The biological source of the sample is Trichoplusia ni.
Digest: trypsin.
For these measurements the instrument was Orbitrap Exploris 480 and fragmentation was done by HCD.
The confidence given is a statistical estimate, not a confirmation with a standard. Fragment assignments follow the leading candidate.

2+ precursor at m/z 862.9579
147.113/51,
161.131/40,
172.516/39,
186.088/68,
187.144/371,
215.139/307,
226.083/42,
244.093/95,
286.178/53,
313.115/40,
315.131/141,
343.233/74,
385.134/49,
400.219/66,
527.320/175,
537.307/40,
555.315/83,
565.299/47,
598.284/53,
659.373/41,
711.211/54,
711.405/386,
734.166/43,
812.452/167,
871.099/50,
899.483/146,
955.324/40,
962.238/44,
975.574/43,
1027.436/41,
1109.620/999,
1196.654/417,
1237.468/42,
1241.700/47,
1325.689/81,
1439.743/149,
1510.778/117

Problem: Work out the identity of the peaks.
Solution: 147.113 = y(1); 343.233 = y(3); 527.320 = y(5); 711.405 = y(7); 812.452 = y(8); 899.483 = y(9); 1109.620 = y(11); 555.315 = y(11)(2+); 1196.654 = y(12); 1325.689 = y(13); 1439.743 = y(14); 1510.778 = y(15); 215.139 = b(2); 286.178 = b(3); 400.219 = b(4); 598.284 = b(6)-18; 187.144 = a(2); 186.088 = int. AN; 226.083 = int. NE-18; 244.093 = int. NE; 315.131 = int. ANE; 565.299 = int. PSPSPV

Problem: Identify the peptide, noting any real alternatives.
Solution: TLANESPLSTPSPSPVK (near certain, 99%)

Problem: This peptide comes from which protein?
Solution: Cyclin-dependent kinase 12 (LOC113492083, A0A7E5VA88), residues 388 to 404.

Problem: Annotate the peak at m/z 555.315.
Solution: The peak at m/z 555.315 is y(11)(2+): the last 11 residues (PLSTPSPSPVK), charge 2+.

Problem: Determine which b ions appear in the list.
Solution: b2, b3 and b4.

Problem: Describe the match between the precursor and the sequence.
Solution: From the calculated m/z, 862.9569, an error of +1.2 ppm follows.